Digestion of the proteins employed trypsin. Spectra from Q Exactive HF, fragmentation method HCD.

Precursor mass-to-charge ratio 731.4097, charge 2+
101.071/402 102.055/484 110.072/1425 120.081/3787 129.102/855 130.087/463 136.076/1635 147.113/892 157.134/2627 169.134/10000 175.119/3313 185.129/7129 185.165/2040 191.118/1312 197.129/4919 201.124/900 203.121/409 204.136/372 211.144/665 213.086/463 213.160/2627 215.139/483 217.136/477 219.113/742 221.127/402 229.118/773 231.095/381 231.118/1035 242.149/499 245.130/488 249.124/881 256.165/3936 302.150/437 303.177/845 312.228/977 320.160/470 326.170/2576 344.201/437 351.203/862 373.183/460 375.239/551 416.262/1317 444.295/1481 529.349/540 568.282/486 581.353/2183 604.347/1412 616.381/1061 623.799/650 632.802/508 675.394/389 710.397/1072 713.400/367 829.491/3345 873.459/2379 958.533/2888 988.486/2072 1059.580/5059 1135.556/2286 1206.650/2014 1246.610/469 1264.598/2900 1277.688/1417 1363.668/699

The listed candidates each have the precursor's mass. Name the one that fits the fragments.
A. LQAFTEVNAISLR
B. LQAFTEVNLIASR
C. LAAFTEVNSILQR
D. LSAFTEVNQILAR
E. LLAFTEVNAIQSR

C, i.e. LAAFTEVNSILQR. Per candidate, the matched b and y ions number 3 for A, 2 for B, 12 for C, 2 for D and 1 for E.

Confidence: confident
Matched peaks:
101.071 Q immonium
102.055 E immonium
120.081 F immonium
157.134 a_2
175.119 y_1
185.129 b_2
256.165 b_3
302.150 int AFT-H2O
303.177 y_2
320.160 int AFT
416.262 y_3
529.349 y_4
616.381 y_5
713.400 y_6-NH3
829.491 y_7
958.533 y_8
1059.580 y_9
1206.650 y_10
1277.688 y_11